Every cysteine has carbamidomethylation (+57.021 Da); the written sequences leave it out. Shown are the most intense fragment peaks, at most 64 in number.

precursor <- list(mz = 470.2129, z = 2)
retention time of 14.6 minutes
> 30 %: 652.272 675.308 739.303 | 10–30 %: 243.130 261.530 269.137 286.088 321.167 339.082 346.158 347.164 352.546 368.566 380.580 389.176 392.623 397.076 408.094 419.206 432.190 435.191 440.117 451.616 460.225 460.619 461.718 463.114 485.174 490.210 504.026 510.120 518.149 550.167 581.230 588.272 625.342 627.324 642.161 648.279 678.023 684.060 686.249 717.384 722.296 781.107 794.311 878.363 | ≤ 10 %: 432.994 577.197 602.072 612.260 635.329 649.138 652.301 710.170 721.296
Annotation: 347.164 = y3, 581.230 = y5, 652.272 = y6, 739.303 = y7, 588.272 = y6-CH4SO, 675.308 = y7-CH4SO, 721.296 = y7-H2O
Sequence: TVSAM[Oxidation]SGDR 99%
Calculated mass: 938.4127 Da
Precursor mass error: -1.6 ppm
Share of listed intensity explained: 28%
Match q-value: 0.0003
Species: Caulobacter vibrioides
Measured neutral mass: 938.411 Da
Residues the ladder does not order: T1-V2, M5-S6, G7-R9

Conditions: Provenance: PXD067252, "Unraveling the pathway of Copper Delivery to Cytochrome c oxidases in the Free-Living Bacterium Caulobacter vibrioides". organism=Caulobacter vibrioides NA1000. Recorded for this sample: strain: NA1000; material: whole cells. Digest: trypsin. Mass spectrometer: timsTOF Pro.